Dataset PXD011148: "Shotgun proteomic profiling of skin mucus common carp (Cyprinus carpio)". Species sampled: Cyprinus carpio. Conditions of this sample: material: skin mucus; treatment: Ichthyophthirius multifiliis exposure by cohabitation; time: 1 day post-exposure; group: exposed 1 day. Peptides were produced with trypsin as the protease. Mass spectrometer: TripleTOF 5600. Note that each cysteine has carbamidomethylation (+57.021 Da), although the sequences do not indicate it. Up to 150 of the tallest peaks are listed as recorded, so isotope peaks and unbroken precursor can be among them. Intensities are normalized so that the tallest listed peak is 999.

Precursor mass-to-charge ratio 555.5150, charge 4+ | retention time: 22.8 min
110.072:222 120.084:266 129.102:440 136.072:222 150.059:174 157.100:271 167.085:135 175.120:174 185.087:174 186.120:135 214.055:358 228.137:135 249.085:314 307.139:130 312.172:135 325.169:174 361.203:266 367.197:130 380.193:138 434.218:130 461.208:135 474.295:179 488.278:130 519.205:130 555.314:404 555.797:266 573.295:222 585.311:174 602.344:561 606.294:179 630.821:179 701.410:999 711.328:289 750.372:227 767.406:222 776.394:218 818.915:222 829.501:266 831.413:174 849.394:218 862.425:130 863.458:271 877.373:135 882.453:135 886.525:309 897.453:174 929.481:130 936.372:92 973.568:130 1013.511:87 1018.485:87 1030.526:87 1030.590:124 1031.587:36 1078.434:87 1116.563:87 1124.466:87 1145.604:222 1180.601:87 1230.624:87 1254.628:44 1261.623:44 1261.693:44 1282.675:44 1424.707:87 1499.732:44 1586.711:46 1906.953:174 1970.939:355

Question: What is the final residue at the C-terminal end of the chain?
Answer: Arginine, i.e. R.

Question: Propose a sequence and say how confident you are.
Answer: TM[Oxidation]AAQHGM[Oxidation]VDDGSGKVQIWR (confident)

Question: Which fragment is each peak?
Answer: 701.410 = y5; 602.344 = y4; 1970.939 = y18; 886.525 = y7; 361.203 = y2; 829.501 = y6; 110.072 = immonium H; 573.295 = y10 2+; 1145.604 = y10; 630.821 = y11 2+; 175.120 = y1; 585.311 = y4-NH3; 1906.953 = y18-CH4SO; 973.568 = y8; 1030.590 = y9; 1031.587 = y9 isotope

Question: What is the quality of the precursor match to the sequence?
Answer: The calculated m/z comes out at 555.5138, for an error of +2.2 ppm.

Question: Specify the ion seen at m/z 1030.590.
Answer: Assignment for m/z 1030.590: y9, i.e. the last 9 residues (GSGKVQIWR), charge 1+.